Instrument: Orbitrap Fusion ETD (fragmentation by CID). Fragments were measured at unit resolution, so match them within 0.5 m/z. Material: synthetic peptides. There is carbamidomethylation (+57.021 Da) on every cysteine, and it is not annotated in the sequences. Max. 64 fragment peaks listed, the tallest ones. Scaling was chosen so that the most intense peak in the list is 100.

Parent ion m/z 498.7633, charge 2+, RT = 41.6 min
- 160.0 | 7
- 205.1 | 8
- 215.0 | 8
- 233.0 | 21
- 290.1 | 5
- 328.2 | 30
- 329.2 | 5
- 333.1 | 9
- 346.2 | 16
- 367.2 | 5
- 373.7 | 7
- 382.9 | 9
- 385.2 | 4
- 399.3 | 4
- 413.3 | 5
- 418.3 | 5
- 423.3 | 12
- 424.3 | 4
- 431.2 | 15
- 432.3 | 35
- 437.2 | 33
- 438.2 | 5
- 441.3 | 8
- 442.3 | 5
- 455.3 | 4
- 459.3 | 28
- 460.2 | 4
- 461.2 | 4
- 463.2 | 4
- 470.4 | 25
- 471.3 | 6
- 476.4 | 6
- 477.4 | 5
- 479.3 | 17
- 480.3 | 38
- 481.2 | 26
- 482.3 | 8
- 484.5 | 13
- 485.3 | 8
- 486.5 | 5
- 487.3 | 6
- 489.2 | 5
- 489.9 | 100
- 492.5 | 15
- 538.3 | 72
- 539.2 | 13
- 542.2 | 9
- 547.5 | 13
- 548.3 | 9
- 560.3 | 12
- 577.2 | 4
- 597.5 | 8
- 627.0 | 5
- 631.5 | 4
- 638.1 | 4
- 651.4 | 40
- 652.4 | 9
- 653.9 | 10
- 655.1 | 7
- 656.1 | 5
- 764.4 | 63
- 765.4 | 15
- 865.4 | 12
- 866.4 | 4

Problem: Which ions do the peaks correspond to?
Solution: 290.1 [y2], 437.2 [y3], 538.3 [y4], 651.4 [y5], 764.4 [y6], 382.9 [y6++], 865.4 [y7], 233.0 [b2], 346.2 [b3], 459.3 [b4], 560.3 [b5], 432.3 [b7++], 215.0 [b2-H2O], 328.2 [b3-H2O], 441.3 [b4-H2O], 542.2 [b5-H2O], 205.1 [a2], 431.2 [a4], 489.9 [p-H2O++], 438.2 [y3 13C], 460.2 [b4 13C], 539.2 [y4 13C], 652.4 [y5 13C], 765.4 [y6 13C], 866.4 [y7 13C]

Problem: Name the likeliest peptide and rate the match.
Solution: MTLLTFRD
Conf.: firm

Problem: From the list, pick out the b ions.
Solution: b2, b3, b4, b5 and b7.

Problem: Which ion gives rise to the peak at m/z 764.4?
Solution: The peak at m/z 764.4 belongs to y6, i.e. the last 6 residues (LLTFRD), charge 1+.

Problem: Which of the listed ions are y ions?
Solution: y2, y3, y4, y5, y6 and y7.